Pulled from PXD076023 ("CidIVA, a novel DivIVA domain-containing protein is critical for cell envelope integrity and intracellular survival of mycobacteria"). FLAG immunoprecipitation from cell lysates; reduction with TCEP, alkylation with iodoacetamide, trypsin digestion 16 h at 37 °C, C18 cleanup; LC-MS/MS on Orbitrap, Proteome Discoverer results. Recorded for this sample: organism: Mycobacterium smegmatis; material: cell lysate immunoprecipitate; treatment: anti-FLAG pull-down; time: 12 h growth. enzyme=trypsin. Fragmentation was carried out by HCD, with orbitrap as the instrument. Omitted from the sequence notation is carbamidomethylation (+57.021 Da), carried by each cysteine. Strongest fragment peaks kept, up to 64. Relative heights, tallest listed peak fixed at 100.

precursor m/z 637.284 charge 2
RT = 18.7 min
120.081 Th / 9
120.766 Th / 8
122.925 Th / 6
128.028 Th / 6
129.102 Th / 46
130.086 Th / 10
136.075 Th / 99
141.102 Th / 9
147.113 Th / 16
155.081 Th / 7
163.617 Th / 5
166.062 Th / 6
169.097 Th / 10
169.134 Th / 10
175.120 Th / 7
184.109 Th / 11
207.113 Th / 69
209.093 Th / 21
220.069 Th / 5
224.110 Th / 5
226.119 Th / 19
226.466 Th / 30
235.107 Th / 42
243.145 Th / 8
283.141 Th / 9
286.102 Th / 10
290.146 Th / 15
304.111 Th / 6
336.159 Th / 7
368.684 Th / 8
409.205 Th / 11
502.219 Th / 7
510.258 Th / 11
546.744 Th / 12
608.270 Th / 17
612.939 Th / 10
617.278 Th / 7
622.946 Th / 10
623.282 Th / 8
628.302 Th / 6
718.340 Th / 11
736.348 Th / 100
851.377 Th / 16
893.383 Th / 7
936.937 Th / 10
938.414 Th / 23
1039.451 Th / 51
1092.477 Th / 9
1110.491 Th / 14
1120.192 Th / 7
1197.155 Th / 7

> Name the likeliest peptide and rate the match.
* YATSDPETFDK (confidence 99%)

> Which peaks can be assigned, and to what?
120.08: immonium F; 129.10: y1-H2O; 130.09: y1-NH3; 136.08: immonium Y; 147.11: y1; 207.11: a2; 235.11: b2; 336.16: b3; 368.68: y6 2+; 409.21: y3; 510.26: y4; 546.74: y10-H2O 2+; 718.34: y6-H2O; 736.35: y6; 851.38: y7; 938.41: y8; 1039.45: y9; 1092.48: y10-H2O; 1110.49: y10